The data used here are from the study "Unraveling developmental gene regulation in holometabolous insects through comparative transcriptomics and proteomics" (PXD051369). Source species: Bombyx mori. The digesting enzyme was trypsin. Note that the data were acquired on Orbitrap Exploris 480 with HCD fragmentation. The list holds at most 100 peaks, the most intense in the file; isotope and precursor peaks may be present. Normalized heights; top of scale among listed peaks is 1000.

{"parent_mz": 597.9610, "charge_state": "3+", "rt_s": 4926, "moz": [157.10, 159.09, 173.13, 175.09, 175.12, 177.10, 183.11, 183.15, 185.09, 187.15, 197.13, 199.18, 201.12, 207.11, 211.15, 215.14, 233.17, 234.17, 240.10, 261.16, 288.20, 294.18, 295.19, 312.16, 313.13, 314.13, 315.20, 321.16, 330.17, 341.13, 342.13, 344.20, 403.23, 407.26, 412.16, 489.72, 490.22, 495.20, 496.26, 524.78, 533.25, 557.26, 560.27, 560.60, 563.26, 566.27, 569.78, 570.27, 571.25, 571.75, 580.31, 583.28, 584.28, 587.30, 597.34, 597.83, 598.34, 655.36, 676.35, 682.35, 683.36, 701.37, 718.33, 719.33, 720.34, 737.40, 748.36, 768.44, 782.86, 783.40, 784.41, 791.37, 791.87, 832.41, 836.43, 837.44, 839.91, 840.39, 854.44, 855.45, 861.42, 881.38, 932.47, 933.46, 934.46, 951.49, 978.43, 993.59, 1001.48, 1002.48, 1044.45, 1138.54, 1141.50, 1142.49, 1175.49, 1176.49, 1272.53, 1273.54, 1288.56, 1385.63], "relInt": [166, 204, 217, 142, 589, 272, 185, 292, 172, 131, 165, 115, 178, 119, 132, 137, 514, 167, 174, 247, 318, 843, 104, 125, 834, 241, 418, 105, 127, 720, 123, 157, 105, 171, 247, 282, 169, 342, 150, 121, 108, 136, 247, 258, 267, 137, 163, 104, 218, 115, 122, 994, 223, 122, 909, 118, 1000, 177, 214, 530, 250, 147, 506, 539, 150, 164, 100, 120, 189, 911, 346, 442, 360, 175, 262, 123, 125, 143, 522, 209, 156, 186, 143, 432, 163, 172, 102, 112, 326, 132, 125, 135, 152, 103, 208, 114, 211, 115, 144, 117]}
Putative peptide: LPSELNHGQDYMIFK [0.99]
Elemental formula: C81H122N20O24S; Theoretical neutral mass: 1790.8662 Da; Matched intensity: 17%; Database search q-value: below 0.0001; Taxon: Bombyx mori; Measured neutral mass: 1790.861 Da; Order not shown by the fragments: S3-N6, G8-D10, Y11-M12, F14-K15
Explained peaks:
a2 183.15
b2 211.15
y2 294.18
y2 M+1 295.19
y3 407.26
y14+++ 560.27
y14+++ M+1 560.60
y9++ 569.78
y9++ M+1 570.27
y5 701.37
y13-NH3++ 782.86
y13++ 791.37
y13++ M+1 791.87
y14++ 839.91
y8 1001.48
y8 M+1 1002.48
y9 1138.54
b12 1385.63
Likely interfering peptide: LLHQYLYGQLC[+57.0215]LDR [z=3] - y1 175.12, y4 563.26, b5 655.36, y5 676.35, b6 768.44, y7 861.42